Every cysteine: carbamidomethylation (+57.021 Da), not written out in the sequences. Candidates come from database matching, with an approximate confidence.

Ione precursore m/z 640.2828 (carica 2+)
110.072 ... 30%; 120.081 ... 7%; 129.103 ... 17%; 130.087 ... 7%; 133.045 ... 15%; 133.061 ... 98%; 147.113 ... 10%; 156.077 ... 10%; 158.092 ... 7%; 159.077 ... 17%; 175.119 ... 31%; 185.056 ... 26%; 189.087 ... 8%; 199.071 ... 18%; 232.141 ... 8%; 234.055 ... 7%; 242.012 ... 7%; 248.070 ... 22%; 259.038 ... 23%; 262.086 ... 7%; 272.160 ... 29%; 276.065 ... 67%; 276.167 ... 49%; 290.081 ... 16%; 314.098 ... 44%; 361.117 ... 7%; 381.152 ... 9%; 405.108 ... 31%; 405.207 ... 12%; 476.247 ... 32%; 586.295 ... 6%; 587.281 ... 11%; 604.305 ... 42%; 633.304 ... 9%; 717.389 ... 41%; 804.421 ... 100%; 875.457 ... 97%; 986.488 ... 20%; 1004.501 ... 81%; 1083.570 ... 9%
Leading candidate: DCEASLQAETR
Reliability: 99%
Monoisotopic mass: 1278.5510 Da
Matched intensity: 68%
Bonds covered: 9 of 10
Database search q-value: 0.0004
Neutral mass: 1278.551 Da
Order not fixed by the main ion series: D1-C2
Fragment annotation:
133.045  immonium C(cam)
158.092  y1-NH3+
159.077  int AS
175.119  y1+
248.070  a2+
262.086  int CE-CO
272.160  int ASL
276.065  b2+
276.167  y2+
290.081  int CE
361.117  int CEA
405.108  b3+
405.207  y3+
476.247  y4+
586.295  y5-H2O+
587.281  y5-NH3+
604.305  y5+
717.389  y6+
804.421  y7+
875.457  y8+
986.488  y9-H2O+
1004.501  y9+

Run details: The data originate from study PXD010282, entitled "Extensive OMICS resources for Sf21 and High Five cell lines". Species listed for the study: Spodoptera frugiperda and Trichoplusia ni. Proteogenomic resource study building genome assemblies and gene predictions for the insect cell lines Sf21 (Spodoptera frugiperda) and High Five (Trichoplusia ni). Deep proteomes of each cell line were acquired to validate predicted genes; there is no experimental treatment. Recorded for this sample: strain: Sf21; material: cells; extract: tryptic peptides, high pH reversed-phase prefractionated; method: MaxQuant Andromeda peak list, HCD FTMS. The protease used was trypsin. Multiply charged fragments may be listed at their singly charged m/z, since the data were charge-deconvoluted.